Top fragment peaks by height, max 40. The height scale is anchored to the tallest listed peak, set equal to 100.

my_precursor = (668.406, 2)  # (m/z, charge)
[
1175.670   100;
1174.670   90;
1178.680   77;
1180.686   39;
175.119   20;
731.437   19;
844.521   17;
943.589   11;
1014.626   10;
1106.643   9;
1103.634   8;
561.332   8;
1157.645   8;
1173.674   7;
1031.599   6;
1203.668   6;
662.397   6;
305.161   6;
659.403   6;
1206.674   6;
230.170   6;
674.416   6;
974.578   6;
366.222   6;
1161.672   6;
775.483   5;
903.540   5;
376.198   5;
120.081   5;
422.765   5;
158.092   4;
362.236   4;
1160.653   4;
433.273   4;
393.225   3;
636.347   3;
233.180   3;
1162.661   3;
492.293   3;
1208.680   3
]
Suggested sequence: [+304.2071]-GAQLGLVAFR
Posterior probability: 99%
Mods: a TMTpro tag on the N-terminus | Theoretical neutral mass: 1334.7995 Da | Matched intensity: 28% | Backbone bonds with an ion: 9 of 9 | Measured neutral mass: 1334.797 Da
Peak labels:
- y1, 175.119
- b5, 731.437
- b6, 844.521
- b7, 943.589
- b8, 1014.626
- b3, 561.332
- y6, 662.397
- y2-NH3, 305.161
- precursor-H2O²⁺, 659.403
- b4, 674.416
- y9, 974.578
- y7, 775.483
- y8, 903.540
- y3-NH3, 376.198
- F immonium, 120.081
- y1-NH3, 158.092
- b1, 362.236
- b2, 433.273
- y3, 393.225
- y4, 492.293

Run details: Sample organism: Mus musculus. Enzymatic digestion was performed using trypsin. Fragmentation was done with HCD.